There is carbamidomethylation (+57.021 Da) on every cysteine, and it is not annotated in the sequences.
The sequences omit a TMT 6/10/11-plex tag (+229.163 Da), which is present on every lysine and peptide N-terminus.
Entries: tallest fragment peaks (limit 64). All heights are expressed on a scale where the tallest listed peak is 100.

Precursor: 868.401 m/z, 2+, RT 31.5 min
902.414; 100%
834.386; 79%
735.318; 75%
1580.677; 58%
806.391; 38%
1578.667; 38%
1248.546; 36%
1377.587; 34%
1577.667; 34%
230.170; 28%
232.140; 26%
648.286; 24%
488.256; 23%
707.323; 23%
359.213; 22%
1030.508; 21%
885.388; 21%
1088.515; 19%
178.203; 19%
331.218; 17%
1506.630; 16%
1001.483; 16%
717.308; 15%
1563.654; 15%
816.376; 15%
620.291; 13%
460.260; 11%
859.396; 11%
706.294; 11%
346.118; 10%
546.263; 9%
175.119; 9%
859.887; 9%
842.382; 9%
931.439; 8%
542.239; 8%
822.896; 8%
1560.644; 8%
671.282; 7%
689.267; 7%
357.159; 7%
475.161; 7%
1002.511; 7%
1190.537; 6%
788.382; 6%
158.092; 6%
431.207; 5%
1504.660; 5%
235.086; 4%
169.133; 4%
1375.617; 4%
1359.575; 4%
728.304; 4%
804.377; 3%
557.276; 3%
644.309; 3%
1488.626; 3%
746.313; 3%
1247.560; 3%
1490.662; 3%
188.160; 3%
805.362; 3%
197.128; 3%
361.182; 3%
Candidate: EECSVPVCGQEGR
P(correct): 0.99
Modified residues: only the fixed ones
Formula: C66[13C]4H115N20[15N]O26S2
Theoretical neutral mass: 1734.7868 Da
Bond coverage: 12 of 12
Taxon: Mus musculus
Observed mass: 1734.787 Da
Order taken from the database: none
Assigned peaks:
175.119 y1
232.140 y2
361.182 y3
546.263 y5
706.294 y6
805.362 y7
902.414 y8
1001.483 y9
1088.515 y10
1248.546 y11
1377.587 y12
359.213 b1
488.256 b2
648.286 b3
735.318 b4
834.386 b5
931.439 b6
1030.508 b7
1190.537 b8
1247.560 b9
1375.617 b10
1504.660 b11
158.092 y1-NH3
689.267 y6-NH3
885.388 y8-NH3
1359.575 y12-H2O
717.308 b4-H2O
816.376 b5-H2O
331.218 a1
460.260 a2
620.291 a3
707.323 a4
806.391 a5
1002.511 a7
859.396 precursor-H2O(2+)
859.887 precursor-NH3(2+)
169.133 internal VP-CO
197.128 internal VP
346.118 internal CGQ
357.159 internal PVC
475.161 internal CGQE
542.239 internal PVCGQ
671.282 internal PVCGQE
230.170 intact tag

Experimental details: Sample from Mus musculus. Recorded for this sample: run type: fraction series; material: liver; genotype: Hlcs floxed; time: 24 h fasted; tmt mix: eGFP-injected control and iCre-injected Hlcs liver knockout; fraction: 18. Protein cleavage by trypsin. The measurements used Orbitrap Fusion Lumos as the mass spectrometer and HCD for fragmentation.